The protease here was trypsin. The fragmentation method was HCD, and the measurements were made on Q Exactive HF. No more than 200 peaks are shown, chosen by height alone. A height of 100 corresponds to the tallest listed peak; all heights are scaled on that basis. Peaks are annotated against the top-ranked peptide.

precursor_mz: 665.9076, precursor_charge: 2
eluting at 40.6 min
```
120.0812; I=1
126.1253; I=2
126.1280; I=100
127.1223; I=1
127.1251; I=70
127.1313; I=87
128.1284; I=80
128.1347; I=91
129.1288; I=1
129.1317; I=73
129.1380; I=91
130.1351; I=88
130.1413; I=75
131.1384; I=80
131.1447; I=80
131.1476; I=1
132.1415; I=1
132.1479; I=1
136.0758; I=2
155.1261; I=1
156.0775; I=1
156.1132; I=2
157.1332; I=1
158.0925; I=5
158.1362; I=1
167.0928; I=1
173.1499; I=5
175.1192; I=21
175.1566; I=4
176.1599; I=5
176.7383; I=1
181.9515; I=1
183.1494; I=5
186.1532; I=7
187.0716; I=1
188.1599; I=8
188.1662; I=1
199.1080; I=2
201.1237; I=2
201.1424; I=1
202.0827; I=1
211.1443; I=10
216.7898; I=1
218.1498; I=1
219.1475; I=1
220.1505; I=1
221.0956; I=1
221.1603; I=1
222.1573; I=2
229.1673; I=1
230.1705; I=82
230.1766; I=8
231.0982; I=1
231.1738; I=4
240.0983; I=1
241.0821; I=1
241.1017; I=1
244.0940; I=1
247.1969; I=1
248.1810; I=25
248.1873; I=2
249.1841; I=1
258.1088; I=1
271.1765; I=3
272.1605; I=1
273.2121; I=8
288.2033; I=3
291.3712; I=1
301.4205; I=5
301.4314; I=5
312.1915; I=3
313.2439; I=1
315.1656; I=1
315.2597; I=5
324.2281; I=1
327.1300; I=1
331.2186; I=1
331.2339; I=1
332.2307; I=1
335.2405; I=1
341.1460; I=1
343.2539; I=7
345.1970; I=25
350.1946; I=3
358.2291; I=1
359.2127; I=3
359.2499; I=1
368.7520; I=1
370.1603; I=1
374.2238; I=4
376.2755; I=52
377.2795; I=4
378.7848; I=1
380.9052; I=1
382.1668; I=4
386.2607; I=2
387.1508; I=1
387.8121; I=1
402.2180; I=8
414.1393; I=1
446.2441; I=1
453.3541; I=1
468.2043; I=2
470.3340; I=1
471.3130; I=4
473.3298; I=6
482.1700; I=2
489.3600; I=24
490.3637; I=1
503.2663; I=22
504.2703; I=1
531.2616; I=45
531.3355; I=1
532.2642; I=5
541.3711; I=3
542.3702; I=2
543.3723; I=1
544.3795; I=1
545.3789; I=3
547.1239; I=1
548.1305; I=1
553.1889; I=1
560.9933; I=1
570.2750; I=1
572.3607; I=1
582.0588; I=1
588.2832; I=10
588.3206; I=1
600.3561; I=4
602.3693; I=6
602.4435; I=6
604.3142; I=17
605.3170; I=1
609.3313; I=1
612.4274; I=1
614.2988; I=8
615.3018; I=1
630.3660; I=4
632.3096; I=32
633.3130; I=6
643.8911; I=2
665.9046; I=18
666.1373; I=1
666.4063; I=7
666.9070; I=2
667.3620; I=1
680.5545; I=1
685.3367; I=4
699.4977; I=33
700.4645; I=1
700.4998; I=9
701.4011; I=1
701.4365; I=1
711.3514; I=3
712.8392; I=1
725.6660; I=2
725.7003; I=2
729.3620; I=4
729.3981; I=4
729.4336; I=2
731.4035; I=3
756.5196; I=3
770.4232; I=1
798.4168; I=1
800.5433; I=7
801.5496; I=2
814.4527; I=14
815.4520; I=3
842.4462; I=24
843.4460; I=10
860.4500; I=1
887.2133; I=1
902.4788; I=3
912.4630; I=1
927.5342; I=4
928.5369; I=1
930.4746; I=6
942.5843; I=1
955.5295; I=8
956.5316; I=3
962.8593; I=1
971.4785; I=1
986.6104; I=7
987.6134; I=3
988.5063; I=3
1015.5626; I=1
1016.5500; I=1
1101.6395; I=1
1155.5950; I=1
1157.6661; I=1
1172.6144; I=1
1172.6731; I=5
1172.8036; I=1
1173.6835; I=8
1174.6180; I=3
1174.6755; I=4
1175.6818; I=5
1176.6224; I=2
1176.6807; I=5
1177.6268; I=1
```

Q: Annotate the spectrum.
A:
m/z 126.1280: reporter
m/z 128.1347: reporter
m/z 129.1380: reporter
m/z 130.1351: reporter
m/z 127.1313: reporter
m/z 230.1705: cleaved tag
m/z 131.1384: reporter
m/z 128.1284: reporter
m/z 131.1447: reporter
m/z 130.1413: reporter
m/z 129.1317: reporter
m/z 127.1251: reporter
m/z 376.2755: y1
m/z 531.2616: b3
m/z 699.4977: y4
m/z 632.3096: b4
m/z 345.1970: b1
m/z 489.3600: y2
m/z 842.4462: b6
m/z 503.2663: a3
m/z 665.9046: p(2+)
m/z 604.3142: a4
m/z 814.4527: a6
m/z 211.1443: int. PL
m/z 843.4460: b6+i
m/z 700.4998: y4+i
m/z 955.5295: b7
m/z 402.2180: b2
m/z 614.2988: b4-H2O
m/z 800.5433: y5
m/z 986.6104: y7
m/z 666.4063: p(2+)+i
m/z 633.3130: b4+i
m/z 602.4435: y3
m/z 532.2642: b3+i
m/z 183.1494: int. PL-CO
m/z 927.5342: a7
m/z 729.3620: b5
m/z 231.1738: cleaved tag+i
m/z 377.2795: y1+i
m/z 374.2238: a2
m/z 711.3514: b5-H2O
m/z 815.4520: a6+i
m/z 956.5316: b7+i
m/z 987.6134: y7+i
m/z 312.1915: int. TPL
m/z 126.1253: reporter
m/z 801.5496: y5+i
m/z 666.9070: p(2+)+2i
m/z 199.1080: int. TP
m/z 127.1223: reporter
m/z 187.0716: int. GE
m/z 131.1476: reporter
m/z 605.3170: a4+i
m/z 490.3637: y2+i
m/z 504.2703: a3+i
m/z 132.1415: reporter+i
m/z 928.5369: a7+i
m/z 324.2281: int. PLI
m/z 359.2499: y1-NH3
m/z 129.1288: reporter
m/z 615.3018: b4-H2O+i
m/z 132.1479: reporter+i
m/z 231.0982: int. ET

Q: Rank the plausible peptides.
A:
1. [TMT6plex]-DGETPLIK[TMT6plex]	high, 90%

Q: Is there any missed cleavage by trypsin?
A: There are none.

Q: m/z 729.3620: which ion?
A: m/z 729.3620 is identified as b5, representing the first 5 residues (DGETP), charge 1+.